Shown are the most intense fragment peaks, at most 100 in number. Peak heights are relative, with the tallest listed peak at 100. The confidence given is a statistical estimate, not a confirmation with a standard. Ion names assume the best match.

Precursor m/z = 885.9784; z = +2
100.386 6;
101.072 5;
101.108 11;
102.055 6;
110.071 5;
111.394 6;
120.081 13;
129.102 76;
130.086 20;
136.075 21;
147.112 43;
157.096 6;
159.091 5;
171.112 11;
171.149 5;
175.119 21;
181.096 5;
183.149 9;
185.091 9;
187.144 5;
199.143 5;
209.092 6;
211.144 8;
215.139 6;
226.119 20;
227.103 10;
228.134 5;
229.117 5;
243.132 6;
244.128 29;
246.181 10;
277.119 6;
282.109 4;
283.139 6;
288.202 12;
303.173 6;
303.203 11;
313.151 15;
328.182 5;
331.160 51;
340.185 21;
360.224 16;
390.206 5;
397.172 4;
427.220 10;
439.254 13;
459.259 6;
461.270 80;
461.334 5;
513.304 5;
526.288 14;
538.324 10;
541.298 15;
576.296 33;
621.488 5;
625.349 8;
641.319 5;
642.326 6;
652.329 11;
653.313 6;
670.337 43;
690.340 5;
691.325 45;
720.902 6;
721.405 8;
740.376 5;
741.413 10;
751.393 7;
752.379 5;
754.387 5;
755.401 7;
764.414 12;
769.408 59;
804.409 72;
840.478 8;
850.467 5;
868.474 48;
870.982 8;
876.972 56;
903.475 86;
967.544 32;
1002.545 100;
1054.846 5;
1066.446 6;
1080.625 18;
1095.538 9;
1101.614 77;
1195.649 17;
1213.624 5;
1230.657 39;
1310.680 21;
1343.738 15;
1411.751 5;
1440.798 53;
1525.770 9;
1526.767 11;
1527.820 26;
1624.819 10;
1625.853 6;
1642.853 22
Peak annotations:
- y(1), 147.112
- y(2), 246.181
- y(3), 303.203
- y(4), 360.224
- y(5), 461.270
- y(6), 576.296
- y(7), 691.325
- y(8), 804.409
- y(9), 903.475
- y(10), 1002.545
- y(11), 1101.614
- y(12), 1230.657
- y(13), 1343.738
- y(14), 1440.798
- y(14)²⁺, 720.902
- y(15), 1527.820
- y(15)²⁺, 764.414
- y(16), 1642.853
- b(2), 244.128
- b(3), 331.160
- b(5), 541.298
- b(6), 670.337
- b(7), 769.408
- b(8), 868.474
- b(9), 967.544
- b(10), 1080.625
- b(11), 1195.649
- b(12), 1310.680
- b(15), 1525.770
- y(1)-H2O, 129.102
- y(1)-NH3, 130.086
- y(12)-NH3, 1213.624
- y(15)-H2O²⁺, 755.401
- b(2)-H2O, 226.119
- b(2)-NH3, 227.103
- b(3)-H2O, 313.151
- b(6)-H2O, 652.329
- b(6)-NH3, 653.313
- b(7)-H2O, 751.393
- b(7)-NH3, 752.379
- b(8)-H2O, 850.467
- b(15)-H2O²⁺, 754.387
- a(1), 101.108
- a(5), 513.304
- a(7), 741.413
- a(8), 840.478
- precursor-H2O²⁺, 876.972
- internal GV, 157.096
- internal VV-CO, 171.149
- internal PL-CO, 183.149
- internal SP, 185.091
- internal VV, 199.143
- internal PL, 211.144
- internal LE-CO, 215.139
- internal EV, 229.117
- internal LE, 243.132
- internal PLE, 340.185
- internal SPLE, 427.220
- internal PLEV, 439.254
- internal PLEVV, 538.324
- immonium E, 102.055
- y(14)²⁺ 13C, 721.405
- b(15) 13C, 1526.767
Top hit: KDSPLEVVVIN[Deamidated]DTGGVK
P(correct): 0.99
Molecular formula: C77H131N19O28
Matched intensity: 85%
Species: Marchantia polymorpha
Precursor neutral mass: 1769.942 Da
Residues the ladder does not order: none

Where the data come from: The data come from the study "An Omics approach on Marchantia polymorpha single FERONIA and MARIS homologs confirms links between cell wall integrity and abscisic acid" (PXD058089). organism=Marchantia polymorpha. Recorded for this sample: run type: fraction series; material: thallus with rhizoids; pooled conditions: Tak-1, Tak-2, Mpfer-1, Mpmri-1; extract: strong cation exchange fractionation; fraction: SCX fraction 7. The digestion used trypsin. Acquisition: HCD on Q Exactive Plus.